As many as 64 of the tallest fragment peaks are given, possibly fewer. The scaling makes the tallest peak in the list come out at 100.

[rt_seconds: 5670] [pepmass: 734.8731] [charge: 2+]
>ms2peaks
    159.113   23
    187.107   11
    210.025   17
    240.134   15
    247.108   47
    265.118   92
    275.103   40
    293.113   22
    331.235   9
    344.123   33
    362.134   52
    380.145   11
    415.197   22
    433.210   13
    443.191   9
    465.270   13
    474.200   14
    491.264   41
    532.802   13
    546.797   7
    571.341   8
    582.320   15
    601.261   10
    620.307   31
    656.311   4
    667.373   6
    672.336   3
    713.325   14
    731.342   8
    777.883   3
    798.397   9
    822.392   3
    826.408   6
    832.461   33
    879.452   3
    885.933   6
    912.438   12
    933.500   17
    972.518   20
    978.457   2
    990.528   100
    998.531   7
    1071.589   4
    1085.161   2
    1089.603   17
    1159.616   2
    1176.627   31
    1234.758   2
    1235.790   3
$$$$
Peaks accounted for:
159.113 internal-SV-CO
187.107 internal-SV
265.118 a2
275.103 b2-H2O
293.113 b2
331.235 y3
362.134 b3-H2O
380.145 b3
474.200 internal-LEC(+57.02)A
491.264 y4
620.307 y5
832.461 y7
933.500 y8
972.518 y9-H2O
990.528 y9
1071.589 y10-H2O
1089.603 y10
1176.627 y11
Call: EYSVGTVLEC(+57.02)AIK [very strong]
Mods: carbamidomethylation on C10 | Chemical formula: C64H105N15O22S | Theoretical neutral mass: 1467.7279 Da | Precursor error: +2.5 ppm | Matched intensity: 64% | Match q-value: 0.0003 | Source protein: Plasminogen (plg, A0A1S3S8H0) | Protein positions: 39-51 | Protein's organism: Salmo salar | Residues the ladder does not order: E1-Y2, V7-L8, A11-K13

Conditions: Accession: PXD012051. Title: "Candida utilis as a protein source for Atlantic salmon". The sample comes from Salmo salar. Protein digestion was performed with trypsin. Acquisition was done on Q Exactive.